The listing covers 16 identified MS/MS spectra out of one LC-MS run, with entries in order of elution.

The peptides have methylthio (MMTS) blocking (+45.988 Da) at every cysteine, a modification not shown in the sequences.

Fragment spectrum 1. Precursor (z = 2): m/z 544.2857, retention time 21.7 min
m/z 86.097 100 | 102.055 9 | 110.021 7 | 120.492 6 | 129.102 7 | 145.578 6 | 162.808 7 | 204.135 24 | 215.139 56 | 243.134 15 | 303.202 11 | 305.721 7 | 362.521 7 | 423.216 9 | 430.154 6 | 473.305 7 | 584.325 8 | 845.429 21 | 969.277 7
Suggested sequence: LEDEQGLVGK, 90%
Interpreted peaks: imm(L/I) at 86.097; imm(E) at 102.055; y1-H2O at 129.102; y2 at 204.135; a2 at 215.139; b2 at 243.134; y3 at 303.202; y8++ at 423.216; int(DEQG) at 430.154; y5 at 473.305; y8 at 845.429

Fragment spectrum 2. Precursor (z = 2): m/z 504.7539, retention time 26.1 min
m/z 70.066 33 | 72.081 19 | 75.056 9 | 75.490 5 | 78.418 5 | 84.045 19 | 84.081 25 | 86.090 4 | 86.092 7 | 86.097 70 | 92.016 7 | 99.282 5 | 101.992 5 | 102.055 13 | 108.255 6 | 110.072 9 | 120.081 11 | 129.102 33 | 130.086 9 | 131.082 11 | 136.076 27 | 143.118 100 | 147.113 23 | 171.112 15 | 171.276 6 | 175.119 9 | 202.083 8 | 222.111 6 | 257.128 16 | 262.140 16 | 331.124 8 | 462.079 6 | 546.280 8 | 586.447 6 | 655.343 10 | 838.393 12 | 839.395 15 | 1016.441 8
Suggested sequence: GISNEFVDK, 90%
Interpreted peaks: imm(V) at 72.081; imm(E-H2O) at 84.045; imm(K-NH3) at 84.081; imm(L/I) at 86.097; imm(E) at 102.055; imm(F) at 120.081; y1-H2O at 129.102; y1-NH3 at 130.086; a2 at 143.118; y1 at 147.113; b2 at 171.112; int(SN) at 202.083; y2 at 262.140; int(SNE) at 331.124; y7 at 838.393

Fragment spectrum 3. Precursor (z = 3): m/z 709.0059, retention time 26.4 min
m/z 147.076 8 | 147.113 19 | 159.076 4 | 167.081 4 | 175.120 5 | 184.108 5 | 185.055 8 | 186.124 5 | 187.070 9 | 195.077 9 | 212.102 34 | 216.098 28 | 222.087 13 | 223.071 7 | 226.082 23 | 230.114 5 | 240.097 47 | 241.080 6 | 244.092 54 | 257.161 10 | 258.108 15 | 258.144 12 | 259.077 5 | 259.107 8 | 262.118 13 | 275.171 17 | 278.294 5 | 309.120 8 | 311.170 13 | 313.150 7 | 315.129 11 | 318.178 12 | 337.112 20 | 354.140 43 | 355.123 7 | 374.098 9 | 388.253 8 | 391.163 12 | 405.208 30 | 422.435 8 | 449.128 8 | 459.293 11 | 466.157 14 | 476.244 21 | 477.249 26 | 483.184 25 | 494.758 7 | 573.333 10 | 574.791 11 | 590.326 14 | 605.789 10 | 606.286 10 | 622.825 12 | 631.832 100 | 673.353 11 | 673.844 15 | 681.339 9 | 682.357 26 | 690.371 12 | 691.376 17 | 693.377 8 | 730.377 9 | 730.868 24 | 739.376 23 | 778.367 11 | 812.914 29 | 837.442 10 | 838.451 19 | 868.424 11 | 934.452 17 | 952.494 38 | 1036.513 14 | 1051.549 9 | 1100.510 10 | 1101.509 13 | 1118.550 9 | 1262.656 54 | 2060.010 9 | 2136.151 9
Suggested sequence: EQNEFNTPNVNQHNALQK, 99%
Interpreted peaks: y1 at 147.113; int(PN-CO) at 184.108; int(PN) at 212.102; int(NT) at 216.098; int(NE-H2O) at 226.082; a2 at 230.114; b2-H2O at 240.097; b2-NH3 at 241.080; int(NE) at 244.092; y2-H2O at 257.161; b2 at 258.108; y2-NH3 at 258.144; int(FN) at 262.118; y2 at 275.171; int(PNV) at 311.170; int(NTP) at 313.150; b3-H2O at 354.140; b3-NH3 at 355.123; y3 at 388.253; int(NEF) at 391.163; y4 at 459.293; b4-H2O at 483.184; y5 at 573.333; y10-NH3++ at 574.791; y11++ at 631.832; y12-H2O++ at 673.353; y12-NH3++ at 673.844; y12++ at 682.357; y13-H2O++ at 730.377; y13-NH3++ at 730.868; y13++ at 739.376; y14++ at 812.914; y7 at 838.451; y15-H2O++ at 868.424; y16++ at 934.452; y8 at 952.494; y11 at 1262.656

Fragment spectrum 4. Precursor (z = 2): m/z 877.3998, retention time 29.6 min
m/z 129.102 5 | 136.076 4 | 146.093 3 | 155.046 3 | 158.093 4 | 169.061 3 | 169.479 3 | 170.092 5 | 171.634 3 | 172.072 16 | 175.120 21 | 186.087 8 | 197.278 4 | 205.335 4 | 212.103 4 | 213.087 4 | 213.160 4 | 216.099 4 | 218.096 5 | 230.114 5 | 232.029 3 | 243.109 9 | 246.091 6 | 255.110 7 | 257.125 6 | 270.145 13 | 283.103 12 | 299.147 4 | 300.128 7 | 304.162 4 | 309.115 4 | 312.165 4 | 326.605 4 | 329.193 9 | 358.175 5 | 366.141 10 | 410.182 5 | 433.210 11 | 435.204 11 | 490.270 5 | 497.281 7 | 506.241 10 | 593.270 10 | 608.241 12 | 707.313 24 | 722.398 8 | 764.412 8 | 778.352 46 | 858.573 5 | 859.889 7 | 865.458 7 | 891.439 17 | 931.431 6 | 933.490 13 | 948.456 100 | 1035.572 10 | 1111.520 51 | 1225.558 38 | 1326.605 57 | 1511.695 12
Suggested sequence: GNAGQTNYGLANSAMER, 99%
Interpreted peaks: imm(Y) at 136.076; b2-NH3 at 155.046; y1-NH3 at 158.093; b2 at 172.072; y1 at 175.120; int(NA) at 186.087; int(QT-H2O) at 212.103; int(TN) at 216.099; int(QT) at 230.114; b3 at 243.109; int(AGQ) at 257.125; b4-NH3 at 283.103; b4 at 300.128; y2 at 304.162; int(AGQT) at 358.175; b5-H2O at 410.182; y3 at 435.204; y4 at 506.241; y5 at 593.270; y6 at 707.313; y7 at 778.352; y8 at 891.439; y9-NH3 at 931.431; y9 at 948.456; y10 at 1111.520; y11 at 1225.558; y12 at 1326.605; y14 at 1511.695

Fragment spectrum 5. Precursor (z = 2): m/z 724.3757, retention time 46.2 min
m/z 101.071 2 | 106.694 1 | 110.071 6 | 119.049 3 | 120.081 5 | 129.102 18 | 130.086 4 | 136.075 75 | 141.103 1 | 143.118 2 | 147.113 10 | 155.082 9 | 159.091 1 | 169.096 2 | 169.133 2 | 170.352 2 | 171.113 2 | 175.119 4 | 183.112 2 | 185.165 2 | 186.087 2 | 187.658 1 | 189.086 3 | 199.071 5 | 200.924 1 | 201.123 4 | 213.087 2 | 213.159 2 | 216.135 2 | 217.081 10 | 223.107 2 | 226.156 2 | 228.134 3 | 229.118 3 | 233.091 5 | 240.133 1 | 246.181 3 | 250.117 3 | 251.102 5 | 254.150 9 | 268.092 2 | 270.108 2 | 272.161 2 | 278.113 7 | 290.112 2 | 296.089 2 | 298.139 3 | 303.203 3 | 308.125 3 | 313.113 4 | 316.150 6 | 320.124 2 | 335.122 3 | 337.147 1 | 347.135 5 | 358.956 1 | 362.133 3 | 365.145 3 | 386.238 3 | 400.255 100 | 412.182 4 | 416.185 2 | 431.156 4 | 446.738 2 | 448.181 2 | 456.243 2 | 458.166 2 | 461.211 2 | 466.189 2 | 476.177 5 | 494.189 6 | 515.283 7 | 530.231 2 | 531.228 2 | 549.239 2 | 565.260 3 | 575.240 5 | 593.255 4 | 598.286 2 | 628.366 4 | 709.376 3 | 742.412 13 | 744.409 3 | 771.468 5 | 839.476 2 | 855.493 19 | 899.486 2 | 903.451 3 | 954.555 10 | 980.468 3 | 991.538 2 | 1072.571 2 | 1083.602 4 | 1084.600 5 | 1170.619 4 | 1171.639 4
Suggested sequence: GGYSEVINLDPGVK, 99%
Interpreted peaks: y1-H2O at 129.102; y1-NH3 at 130.086; imm(Y) at 136.075; y1 at 147.113; int(PG) at 155.082; int(VI-CO) at 185.165; int(SE-CO) at 189.086; int(SE-H2O) at 199.071; int(EV-CO) at 201.123; int(DP) at 213.087; int(VI) at 213.159; int(SE) at 217.081; int(YS-CO) at 223.107; int(IN) at 228.134; int(EV) at 229.118; int(YS-H2O) at 233.091; y2 at 246.181; a3 at 250.117; int(YS) at 251.102; int(PGV) at 254.150; int(DPG) at 270.108; b3 at 278.113; int(GYS-H2O) at 290.112; int(SEV-H2O) at 298.139; y3 at 303.203; int(GYS) at 308.125; int(SEV) at 316.150; a4 at 337.147; b4-H2O at 347.135; b4 at 365.145; y4 at 400.255; int(EVIN) at 456.243; a5 at 466.189; b5-H2O at 476.177; b5 at 494.189; y5 at 515.283; a6 at 565.260; b6-H2O at 575.240; b6 at 593.255; y6 at 628.366; y7 at 742.412; y8 at 855.493; y9 at 954.555; y10 at 1083.602; y10 iso1 at 1084.600

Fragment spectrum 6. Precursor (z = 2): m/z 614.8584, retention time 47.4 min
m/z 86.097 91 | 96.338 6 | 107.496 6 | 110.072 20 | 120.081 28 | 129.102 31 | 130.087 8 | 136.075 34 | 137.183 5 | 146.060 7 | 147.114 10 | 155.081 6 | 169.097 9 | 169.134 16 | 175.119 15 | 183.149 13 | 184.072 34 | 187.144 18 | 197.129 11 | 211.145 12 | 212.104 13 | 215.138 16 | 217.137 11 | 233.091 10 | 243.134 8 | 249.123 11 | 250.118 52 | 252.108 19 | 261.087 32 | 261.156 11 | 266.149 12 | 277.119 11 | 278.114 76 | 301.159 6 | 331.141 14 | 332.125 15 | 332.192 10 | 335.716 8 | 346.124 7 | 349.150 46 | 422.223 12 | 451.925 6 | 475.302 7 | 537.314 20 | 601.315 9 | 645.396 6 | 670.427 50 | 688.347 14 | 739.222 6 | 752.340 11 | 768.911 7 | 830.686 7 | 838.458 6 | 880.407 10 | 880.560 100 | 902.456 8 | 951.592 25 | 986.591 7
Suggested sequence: NYAPLPVSIVR, 90%
Interpreted peaks: imm(L/I) at 86.097; imm(Y) at 136.075; int(AP) at 169.097; int(PV-CO) at 169.134; y1 at 175.119; int(PL-CO) at 183.149; int(PV) at 197.129; int(PL) at 211.145; a2 at 250.118; b2-NH3 at 261.087; b2 at 278.114; b3-H2O at 331.141; b3-NH3 at 332.125; y6++ at 335.716; b3 at 349.150; y6 at 670.427; y8 at 880.560; y9 at 951.592

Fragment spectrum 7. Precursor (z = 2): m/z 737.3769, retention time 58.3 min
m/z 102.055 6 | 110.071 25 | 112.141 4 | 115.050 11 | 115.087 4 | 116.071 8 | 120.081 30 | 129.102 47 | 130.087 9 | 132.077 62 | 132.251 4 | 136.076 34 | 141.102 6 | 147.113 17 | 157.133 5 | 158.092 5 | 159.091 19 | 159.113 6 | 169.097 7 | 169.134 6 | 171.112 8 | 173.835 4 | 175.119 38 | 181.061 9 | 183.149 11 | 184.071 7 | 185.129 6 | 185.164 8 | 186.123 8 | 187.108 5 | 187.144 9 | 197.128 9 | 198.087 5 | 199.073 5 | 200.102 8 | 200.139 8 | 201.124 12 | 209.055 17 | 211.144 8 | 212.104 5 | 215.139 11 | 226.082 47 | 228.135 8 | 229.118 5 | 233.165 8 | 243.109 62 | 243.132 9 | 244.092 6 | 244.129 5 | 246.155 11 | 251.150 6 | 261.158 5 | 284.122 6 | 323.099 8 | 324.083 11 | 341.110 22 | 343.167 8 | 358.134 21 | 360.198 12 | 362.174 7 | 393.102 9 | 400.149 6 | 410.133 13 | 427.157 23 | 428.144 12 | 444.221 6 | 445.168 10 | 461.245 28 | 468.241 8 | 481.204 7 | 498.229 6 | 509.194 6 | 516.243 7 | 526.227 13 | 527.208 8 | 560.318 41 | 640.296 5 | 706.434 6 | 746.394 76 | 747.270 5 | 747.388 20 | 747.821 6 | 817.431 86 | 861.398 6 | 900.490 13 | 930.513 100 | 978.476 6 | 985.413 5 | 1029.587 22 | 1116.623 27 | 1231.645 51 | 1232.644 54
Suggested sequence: NQDSVLAWVTNAR, 99%
Interpreted peaks: int(LA-CO) at 157.133; y1-NH3 at 158.092; imm(W) at 159.091; int(SV-CO) at 159.113; int(SV-H2O) at 169.097; y1 at 175.119; int(LA) at 185.129; int(SV) at 187.108; int(VT) at 201.124; b2-NH3 at 226.082; b2 at 243.109; int(QD) at 244.092; y2 at 246.155; b3-NH3 at 341.110; y3-NH3 at 343.167; b3 at 358.134; y3 at 360.198; b4-H2O at 427.157; b4-NH3 at 428.144; y4-NH3 at 444.221; b4 at 445.168; y4 at 461.245; b5-H2O at 526.227; b5-NH3 at 527.208; y5 at 560.318; b6-NH3 at 640.296; y6 at 746.394; y7 at 817.431; y8 at 930.513; y9 at 1029.587; y10 at 1116.623; y11 at 1231.645; y11 iso1 at 1232.644

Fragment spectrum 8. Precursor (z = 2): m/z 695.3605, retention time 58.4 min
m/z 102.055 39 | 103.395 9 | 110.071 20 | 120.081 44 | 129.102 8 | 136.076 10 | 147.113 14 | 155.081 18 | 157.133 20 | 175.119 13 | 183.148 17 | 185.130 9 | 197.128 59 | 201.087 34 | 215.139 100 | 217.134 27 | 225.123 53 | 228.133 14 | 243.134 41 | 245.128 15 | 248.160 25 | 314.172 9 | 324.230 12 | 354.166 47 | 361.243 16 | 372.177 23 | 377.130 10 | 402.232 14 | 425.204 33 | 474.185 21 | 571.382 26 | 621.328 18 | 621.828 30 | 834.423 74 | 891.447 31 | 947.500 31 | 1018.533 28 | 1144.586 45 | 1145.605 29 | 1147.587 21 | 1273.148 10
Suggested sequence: ELEAICNPIITK, 99%
Interpreted peaks: a1 at 102.055; y1-H2O at 129.102; y1 at 147.113; int(AI-CO) at 157.133; int(AI) at 185.130; int(EA) at 201.087; a2 at 215.139; b2-H2O at 225.123; b2 at 243.134; y2 at 248.160; int(LEA) at 314.172; int(PII) at 324.230; b3-H2O at 354.166; y3 at 361.243; b3 at 372.177; int(ICN) at 377.130; b4-H2O at 425.204; int(ICNP) at 474.185; y5 at 571.382; y11-H2O++ at 621.828; y7 at 834.423; y8 at 947.500; y9 at 1018.533; y10 at 1147.587

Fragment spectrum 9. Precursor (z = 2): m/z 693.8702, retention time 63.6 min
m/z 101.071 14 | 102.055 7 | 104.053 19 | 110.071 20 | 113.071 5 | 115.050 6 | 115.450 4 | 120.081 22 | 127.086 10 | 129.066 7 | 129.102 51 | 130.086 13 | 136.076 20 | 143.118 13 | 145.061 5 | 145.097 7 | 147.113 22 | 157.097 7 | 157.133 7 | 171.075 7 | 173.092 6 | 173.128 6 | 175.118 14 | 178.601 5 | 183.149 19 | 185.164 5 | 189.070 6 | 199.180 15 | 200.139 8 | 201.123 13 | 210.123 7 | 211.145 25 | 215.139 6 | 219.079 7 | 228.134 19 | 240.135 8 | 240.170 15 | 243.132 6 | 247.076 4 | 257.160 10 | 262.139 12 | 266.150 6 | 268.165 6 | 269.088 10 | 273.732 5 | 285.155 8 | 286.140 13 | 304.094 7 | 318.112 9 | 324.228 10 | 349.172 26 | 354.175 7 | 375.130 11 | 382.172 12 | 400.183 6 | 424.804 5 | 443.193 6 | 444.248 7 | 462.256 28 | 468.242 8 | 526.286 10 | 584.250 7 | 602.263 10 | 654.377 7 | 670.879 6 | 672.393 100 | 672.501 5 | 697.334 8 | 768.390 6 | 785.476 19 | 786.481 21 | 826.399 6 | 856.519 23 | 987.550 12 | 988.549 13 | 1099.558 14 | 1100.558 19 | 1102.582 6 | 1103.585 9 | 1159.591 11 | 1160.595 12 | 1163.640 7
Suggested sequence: GGLGDMAIPILSDK, 99%
Interpreted peaks: imm(M) at 104.053; b2 at 115.050; y1-H2O at 129.102; y1-NH3 at 130.086; y1 at 147.113; a3 at 200.139; b3-H2O at 210.123; b3 at 228.134; a4 at 257.160; y2 at 262.139; b4 at 285.155; int(LGD) at 286.140; int(GDM) at 304.094; int(DMA) at 318.112; int(IPI) at 324.228; y3 at 349.172; int(GDMA) at 375.130; b5-H2O at 382.172; b5 at 400.183; y4-H2O at 444.248; y4 at 462.256; int(PILSD) at 526.286; b7-H2O at 584.250; b7 at 602.263; y6-H2O at 654.377; y6 at 672.393; b8-H2O at 697.334; y7 at 785.476; y8 at 856.519; y9 at 987.550; y9 iso1 at 988.549; y10 at 1102.582; y11 at 1159.591; y11 iso1 at 1160.595

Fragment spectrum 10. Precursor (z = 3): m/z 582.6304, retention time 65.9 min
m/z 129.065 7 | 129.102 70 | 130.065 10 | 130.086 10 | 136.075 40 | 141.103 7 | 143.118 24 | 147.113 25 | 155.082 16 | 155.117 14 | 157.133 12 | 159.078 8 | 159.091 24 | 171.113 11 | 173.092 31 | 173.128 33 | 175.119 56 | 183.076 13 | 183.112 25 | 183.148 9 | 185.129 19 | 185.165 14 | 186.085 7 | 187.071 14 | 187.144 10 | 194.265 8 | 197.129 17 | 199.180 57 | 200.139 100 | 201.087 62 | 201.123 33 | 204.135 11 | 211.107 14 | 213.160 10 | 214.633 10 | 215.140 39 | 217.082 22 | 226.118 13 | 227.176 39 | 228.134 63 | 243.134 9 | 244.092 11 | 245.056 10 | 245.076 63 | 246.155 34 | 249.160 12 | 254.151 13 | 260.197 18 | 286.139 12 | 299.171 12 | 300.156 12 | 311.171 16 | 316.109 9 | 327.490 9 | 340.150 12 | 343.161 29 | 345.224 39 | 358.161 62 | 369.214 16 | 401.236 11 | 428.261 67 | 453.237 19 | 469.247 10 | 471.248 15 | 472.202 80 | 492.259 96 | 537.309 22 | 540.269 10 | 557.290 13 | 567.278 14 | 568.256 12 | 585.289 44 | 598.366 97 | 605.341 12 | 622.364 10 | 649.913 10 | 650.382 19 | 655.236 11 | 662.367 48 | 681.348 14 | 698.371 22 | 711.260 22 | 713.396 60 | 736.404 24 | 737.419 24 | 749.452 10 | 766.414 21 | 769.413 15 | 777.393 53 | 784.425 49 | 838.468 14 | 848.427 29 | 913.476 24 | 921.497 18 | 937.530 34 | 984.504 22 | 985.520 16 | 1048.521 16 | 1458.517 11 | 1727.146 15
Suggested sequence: NLDEIIAEADGIM(+15.99)VAR, 99%
Interpreted peaks: y1 at 175.119; a2 at 200.139; b2-NH3 at 211.107; b2 at 228.134; int(ADG) at 244.092; y2 at 246.155; int(DGI) at 286.139; int(LDE-H2O) at 340.150; b3 at 343.161; y3 at 345.224; int(LDE) at 358.161; y4-CH4SO at 428.261; int(LDEI) at 471.248; b4 at 472.202; y4 at 492.259; a5 at 557.290; b5-H2O at 567.278; b5-NH3 at 568.256; b5 at 585.289; y6-CH4SO at 598.366; y5 at 605.341; y6 at 662.367; b6-NH3 at 681.348; b6 at 698.371; y7-CH4SO at 713.396; b7 at 769.413; y7 at 777.393; y8 at 848.427; y9-CH4SO at 913.476; y10-CH4SO at 984.504

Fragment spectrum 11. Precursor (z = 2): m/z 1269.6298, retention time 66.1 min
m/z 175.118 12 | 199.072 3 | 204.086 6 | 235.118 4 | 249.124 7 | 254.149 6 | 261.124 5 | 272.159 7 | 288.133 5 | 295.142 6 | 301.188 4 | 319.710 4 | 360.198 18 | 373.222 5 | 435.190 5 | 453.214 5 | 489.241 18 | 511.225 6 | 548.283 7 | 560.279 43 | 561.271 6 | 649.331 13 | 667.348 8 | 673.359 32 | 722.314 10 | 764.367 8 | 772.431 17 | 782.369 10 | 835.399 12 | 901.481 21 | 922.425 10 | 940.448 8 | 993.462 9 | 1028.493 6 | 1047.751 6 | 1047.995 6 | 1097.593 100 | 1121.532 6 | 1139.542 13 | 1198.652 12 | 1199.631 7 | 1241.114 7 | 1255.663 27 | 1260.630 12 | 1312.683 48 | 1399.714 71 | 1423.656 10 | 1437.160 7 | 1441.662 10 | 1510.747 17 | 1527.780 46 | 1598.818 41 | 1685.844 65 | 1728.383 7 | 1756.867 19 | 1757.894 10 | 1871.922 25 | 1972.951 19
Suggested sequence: IGTFFTDASAQSGGTPVEVLAENAR, 99%
Interpreted peaks: y1 at 175.118; int(TF) at 249.124; b3-H2O at 254.149; b3 at 272.159; int(FF) at 295.142; y3 at 360.198; int(FTDA) at 435.190; int(GTFF) at 453.214; y4 at 489.241; b5-H2O at 548.283; y5 at 560.279; b6-H2O at 649.331; b6 at 667.348; y6 at 673.359; b7-H2O at 764.367; y7 at 772.431; b7 at 782.369; b8-H2O at 835.399; y8 at 901.481; b9-H2O at 922.425; b9 at 940.448; b10-H2O at 993.462; y10 at 1097.593; b11-H2O at 1121.532; b11 at 1139.542; y11 at 1198.652; y12 at 1255.663; parent-H2O++ at 1260.630; y13 at 1312.683; y14 at 1399.714; b15-H2O at 1423.656; b15 at 1441.662; y15-NH3 at 1510.747; y15 at 1527.780; y16 at 1598.818; y17 at 1685.844; y18 at 1756.867; y19 at 1871.922; y20 at 1972.951

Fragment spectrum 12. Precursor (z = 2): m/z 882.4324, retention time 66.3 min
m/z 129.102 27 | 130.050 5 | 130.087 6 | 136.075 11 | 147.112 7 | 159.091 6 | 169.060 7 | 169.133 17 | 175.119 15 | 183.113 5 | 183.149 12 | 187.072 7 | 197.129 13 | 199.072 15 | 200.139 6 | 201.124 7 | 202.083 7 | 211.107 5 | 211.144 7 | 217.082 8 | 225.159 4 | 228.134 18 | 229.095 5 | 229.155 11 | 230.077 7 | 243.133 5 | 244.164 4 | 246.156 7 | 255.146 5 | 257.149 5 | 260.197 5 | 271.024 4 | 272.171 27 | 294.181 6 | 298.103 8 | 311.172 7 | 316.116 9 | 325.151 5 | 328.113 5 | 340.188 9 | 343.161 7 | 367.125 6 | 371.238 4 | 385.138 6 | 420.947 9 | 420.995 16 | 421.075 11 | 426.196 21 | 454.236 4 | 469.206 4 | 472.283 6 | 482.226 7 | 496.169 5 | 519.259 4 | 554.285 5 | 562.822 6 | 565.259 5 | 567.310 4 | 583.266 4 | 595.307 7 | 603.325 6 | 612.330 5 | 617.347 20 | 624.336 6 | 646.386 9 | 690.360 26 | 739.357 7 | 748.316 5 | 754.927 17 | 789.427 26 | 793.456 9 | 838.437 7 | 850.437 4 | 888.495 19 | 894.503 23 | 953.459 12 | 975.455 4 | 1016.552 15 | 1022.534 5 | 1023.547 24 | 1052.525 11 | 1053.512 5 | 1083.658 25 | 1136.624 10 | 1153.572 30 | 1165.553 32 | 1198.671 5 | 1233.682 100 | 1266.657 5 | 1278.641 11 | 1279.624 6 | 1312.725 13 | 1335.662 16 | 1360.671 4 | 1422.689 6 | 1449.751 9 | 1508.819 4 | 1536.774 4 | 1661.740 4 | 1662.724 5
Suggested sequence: LNNSGLCQVVSMTVPR, 99%
Interpreted peaks: y1 at 175.119; a2 at 200.139; b2-NH3 at 211.107; b2 at 228.134; y2-NH3 at 255.146; y2 at 272.171; b3-NH3 at 325.151; y3 at 371.238; b5-NH3 at 469.206; y4 at 472.283; y5 at 603.325; y6 at 690.360; b7 at 748.316; y7 at 789.427; y8 at 888.495; y9 at 1016.552; y10 at 1165.553; y11 at 1278.641; y12 at 1335.662; y13 at 1422.689

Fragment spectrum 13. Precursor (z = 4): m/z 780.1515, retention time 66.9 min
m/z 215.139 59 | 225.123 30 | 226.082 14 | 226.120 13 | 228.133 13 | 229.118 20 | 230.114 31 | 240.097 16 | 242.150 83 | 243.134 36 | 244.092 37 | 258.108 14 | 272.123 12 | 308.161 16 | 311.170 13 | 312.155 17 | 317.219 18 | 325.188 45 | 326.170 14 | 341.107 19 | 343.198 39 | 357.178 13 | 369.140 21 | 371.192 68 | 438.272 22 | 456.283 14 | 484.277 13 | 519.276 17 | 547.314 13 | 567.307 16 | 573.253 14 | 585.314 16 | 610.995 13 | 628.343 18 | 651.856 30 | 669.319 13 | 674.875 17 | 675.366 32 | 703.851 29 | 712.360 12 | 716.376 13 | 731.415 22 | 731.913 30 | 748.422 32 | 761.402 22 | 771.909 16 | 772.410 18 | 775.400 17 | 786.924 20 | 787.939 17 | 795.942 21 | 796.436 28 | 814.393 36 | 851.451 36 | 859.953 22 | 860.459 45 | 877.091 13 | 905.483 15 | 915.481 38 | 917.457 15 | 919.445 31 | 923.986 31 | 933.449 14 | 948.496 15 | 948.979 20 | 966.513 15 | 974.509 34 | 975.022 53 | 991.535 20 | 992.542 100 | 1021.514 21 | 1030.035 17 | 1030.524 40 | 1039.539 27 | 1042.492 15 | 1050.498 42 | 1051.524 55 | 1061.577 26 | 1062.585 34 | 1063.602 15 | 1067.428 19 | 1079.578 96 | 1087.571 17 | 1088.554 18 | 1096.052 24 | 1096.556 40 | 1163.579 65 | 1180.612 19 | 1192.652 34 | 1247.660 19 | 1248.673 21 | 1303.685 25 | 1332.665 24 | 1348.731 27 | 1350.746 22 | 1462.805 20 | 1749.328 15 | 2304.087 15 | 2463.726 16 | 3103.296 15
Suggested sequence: IQTIENDLDQTQEQLTSVATKLEEKDK, 99%
Interpreted peaks: b2-NH3 at 225.123; b2 at 242.150; b3-H2O at 325.188; b3-NH3 at 326.170; b3 at 343.198; int(IEN) at 357.178; int(EQL) at 371.192; b4-H2O at 438.272; b4 at 456.283; y4 at 519.276; b5-H2O at 567.307; b5 at 585.314; y12++ at 674.875; y13++ at 731.415; y13++ iso1 at 731.913; y6 at 761.402; y14-NH3++ at 786.924; b7 at 814.393; y15-NH3++ at 851.451; y15++ at 859.953; y15++ iso1 at 860.459; y16-NH3++ at 915.481; y16++ at 923.986; y17++ at 974.509; y18-NH3++ at 1030.035; b9 at 1042.492; y9 at 1061.577; y9 iso1 at 1062.585; y19++ at 1096.052; y19++ iso1 at 1096.556; y11 at 1247.660; y11 iso1 at 1248.673; y12 at 1348.731

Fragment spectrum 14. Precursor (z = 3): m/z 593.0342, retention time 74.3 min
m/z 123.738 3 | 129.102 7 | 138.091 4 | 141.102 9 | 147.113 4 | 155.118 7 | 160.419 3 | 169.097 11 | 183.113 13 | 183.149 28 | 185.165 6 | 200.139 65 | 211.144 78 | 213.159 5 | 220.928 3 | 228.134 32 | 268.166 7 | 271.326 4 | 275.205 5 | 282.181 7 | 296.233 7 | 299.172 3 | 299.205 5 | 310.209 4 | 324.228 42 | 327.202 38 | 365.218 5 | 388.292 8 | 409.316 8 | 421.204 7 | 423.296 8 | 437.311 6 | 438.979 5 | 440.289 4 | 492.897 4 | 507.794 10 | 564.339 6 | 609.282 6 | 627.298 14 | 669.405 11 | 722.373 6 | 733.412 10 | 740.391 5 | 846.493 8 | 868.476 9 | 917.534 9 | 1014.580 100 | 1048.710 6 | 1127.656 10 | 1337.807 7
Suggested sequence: NLVLPLIPALTEDLKK, 99%
Interpreted peaks: y1-H2O at 129.102; int(PA-CO) at 141.102; y1 at 147.113; int(PA) at 169.097; int(LP-CO) at 183.149; int(LV-CO) at 185.165; a2 at 200.139; int(LP) at 211.144; int(LV) at 213.159; b2 at 228.134; y2 at 275.205; int(IPA) at 282.181; a3 at 299.205; int(LPL) at 324.228; b3 at 327.202; y3 at 388.292; int(LVLP) at 423.296; int(LPLI) at 437.311; b4 at 440.289; y9++ at 507.794; y10++ at 564.339; int(PALTED) at 627.298; y12++ at 669.405; y6 at 733.412; y7 at 846.493; y8 at 917.534; y9 at 1014.580; y10 at 1127.656; y12 at 1337.807

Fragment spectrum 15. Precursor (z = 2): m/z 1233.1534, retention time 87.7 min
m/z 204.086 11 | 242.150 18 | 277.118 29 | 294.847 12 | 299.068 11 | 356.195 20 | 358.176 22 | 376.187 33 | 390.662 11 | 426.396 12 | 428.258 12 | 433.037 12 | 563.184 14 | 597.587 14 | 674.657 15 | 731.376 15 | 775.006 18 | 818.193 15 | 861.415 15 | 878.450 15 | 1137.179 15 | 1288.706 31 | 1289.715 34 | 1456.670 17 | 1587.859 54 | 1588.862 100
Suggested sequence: EFVLQNFPTTPLLNYALEVEK, 90%
Interpreted peaks: b2 at 277.118; int(LQN) at 356.195; b3-H2O at 358.176; b3 at 376.187; b6 at 731.376; b7-NH3 at 861.415; b7 at 878.450; y11 at 1288.706; y11 iso1 at 1289.715; y14 at 1587.859; y14 iso1 at 1588.862

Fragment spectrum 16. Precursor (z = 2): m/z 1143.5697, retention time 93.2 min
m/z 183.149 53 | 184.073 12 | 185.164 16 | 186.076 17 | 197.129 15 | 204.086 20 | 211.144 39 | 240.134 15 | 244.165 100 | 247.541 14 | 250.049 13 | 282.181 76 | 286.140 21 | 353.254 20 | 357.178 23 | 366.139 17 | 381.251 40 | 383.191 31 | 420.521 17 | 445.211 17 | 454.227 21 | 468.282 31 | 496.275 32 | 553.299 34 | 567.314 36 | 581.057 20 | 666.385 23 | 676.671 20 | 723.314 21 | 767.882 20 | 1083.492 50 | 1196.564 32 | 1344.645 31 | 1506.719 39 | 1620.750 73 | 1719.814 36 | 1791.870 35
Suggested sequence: LGDPIAVNYFLAEFDDYVPK, 90%
Interpreted peaks: int(PI-CO) at 183.149; int(VP) at 197.129; int(PI) at 211.144; y2 at 244.165; int(PIA) at 282.181; b3 at 286.140; int(PIAV) at 381.251; b4 at 383.191; a5 at 468.282; b5 at 496.275; b6 at 567.314; b7 at 666.385; y9 at 1083.492; y10 at 1196.564; y12 at 1506.719; y13 at 1620.750; y14 at 1719.814

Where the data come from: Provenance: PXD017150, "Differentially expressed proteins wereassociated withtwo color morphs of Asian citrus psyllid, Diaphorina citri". The biological material was derived from Diaphorina citri. The digesting enzyme was trypsin. The experiment used Q Exactive as its mass spectrometer.